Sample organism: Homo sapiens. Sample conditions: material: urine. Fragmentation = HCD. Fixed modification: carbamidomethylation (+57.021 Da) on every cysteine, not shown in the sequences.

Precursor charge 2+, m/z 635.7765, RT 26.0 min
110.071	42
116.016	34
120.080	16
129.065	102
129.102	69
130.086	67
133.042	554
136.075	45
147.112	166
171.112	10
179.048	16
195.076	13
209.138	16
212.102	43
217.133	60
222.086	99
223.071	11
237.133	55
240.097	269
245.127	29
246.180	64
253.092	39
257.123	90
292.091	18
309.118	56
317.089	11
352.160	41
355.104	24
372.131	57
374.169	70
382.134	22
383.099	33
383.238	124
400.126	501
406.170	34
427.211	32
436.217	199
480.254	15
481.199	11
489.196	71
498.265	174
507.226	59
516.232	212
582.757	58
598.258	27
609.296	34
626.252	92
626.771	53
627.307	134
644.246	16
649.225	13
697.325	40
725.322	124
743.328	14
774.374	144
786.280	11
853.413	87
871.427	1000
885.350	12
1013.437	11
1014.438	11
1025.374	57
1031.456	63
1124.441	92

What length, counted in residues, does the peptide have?
Residue count: 10.

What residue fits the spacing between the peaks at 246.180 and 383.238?
A residue mass of 137.059, that of histidine (H), matches the observed gap of 137.058.

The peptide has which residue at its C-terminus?
K, that is, lysine.

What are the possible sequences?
{"[Gln->pyro-Glu]-QQCPFEDHVK": "almost certain, 99%"}

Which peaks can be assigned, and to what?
{"y_7": 871.427, "Imm-C(cam)": 133.042, "b_3": 400.126, "b_2": 240.097, "y_8(2+)": 516.232, "y_7(2+)": 436.217, "y_4": 498.265, "y_1": 147.112, "y_6": 774.374, "y_5": 627.307, "internal-PFEDHV": 725.322, "y_3": 383.238, "b_2-H2O": 222.086, "internal-PFEDH": 626.252, "b_9": 1124.441, "y_7-H2O": 853.413, "internal-PFED": 489.196, "internal-PFE": 374.169, "y_1-H2O": 129.102, "y_1-NH3": 130.086, "y_2": 246.180, "y_8": 1031.456, "internal-PF-CO": 217.133, "y_8-H2O(2+)": 507.226, "b_8": 1025.374, "a_3": 372.131, "internal-HV": 237.133, "prec-H2O(2+)": 626.771, "a_2": 212.102, "Imm-H": 110.071, "internal-DHV": 352.160, "internal-DH": 253.092, "y_5-H2O": 609.296, "b_3-NH3": 383.099, "y_7-H2O(2+)": 427.211, "internal-PF": 245.127, "internal-EDH": 382.134, "internal-HV-CO": 209.138, "Imm-F": 120.080, "b_5": 644.246, "y_4-H2O": 480.254, "y_8-NH3": 1014.438, "b_2-NH3": 223.071, "y_8-H2O": 1013.437, "internal-EDHV": 481.199}

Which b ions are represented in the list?
b2, b3, b5, b8 and b9.